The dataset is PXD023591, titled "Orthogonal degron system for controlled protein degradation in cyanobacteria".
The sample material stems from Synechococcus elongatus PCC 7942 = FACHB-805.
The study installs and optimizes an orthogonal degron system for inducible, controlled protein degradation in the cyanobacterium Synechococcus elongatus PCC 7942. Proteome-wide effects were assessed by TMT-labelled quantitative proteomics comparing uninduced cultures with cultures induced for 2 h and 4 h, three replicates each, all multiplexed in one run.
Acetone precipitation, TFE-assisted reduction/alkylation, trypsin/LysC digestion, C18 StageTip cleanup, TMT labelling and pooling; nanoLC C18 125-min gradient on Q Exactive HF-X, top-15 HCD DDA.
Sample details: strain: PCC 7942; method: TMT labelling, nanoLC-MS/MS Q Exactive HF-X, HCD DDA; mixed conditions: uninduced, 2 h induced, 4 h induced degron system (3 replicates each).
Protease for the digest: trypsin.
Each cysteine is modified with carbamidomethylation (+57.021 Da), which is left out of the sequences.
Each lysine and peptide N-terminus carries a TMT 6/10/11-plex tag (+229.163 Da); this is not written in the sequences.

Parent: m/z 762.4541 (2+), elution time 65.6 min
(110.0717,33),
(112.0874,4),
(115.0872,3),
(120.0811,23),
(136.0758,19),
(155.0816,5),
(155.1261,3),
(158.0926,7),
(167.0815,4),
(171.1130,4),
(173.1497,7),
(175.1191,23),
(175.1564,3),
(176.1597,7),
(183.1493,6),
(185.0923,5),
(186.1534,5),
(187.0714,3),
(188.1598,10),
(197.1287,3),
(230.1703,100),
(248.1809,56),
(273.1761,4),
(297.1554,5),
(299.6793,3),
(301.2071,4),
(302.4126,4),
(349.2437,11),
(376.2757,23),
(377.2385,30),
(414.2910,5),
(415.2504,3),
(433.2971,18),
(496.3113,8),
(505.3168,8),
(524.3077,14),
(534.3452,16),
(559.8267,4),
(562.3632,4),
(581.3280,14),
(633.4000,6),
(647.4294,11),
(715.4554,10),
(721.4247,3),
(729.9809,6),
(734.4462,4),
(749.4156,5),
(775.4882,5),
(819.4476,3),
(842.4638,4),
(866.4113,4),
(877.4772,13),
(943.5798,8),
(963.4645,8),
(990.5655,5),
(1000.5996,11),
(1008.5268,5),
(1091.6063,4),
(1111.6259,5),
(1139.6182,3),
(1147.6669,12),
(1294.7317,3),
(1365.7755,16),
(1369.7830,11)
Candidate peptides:
* FFGPAQITGK, secure, 99%
Mods: only the fixed ones
Chemical formula: C67[13C]8H116N14[15N]2O17
Monoisotopic mass: 1522.8913 Da
Intensity explained: 51%
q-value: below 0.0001
Measured neutral mass: 1522.894 Da
Order not shown by the fragments: P4-A5
Peak annotations:
m/z 120.0811: immonium F
m/z 230.1703: whole tag
m/z 297.1554: internal PAQ
m/z 349.2437: a1+
m/z 376.2757: y1+
m/z 377.2385: b1+
m/z 415.2504: y6-NH3++
m/z 433.2971: y2+
m/z 496.3113: a2+
m/z 524.3077: b2+
m/z 534.3452: y3+
m/z 581.3280: b3+
m/z 647.4294: y4+
m/z 721.4247: a5+
m/z 749.4156: b5+
m/z 775.4882: y5+
m/z 877.4772: b6+
m/z 943.5798: y7+
m/z 990.5655: b7+
m/z 1000.5996: y8+
m/z 1091.6063: b8+
m/z 1147.6669: y9+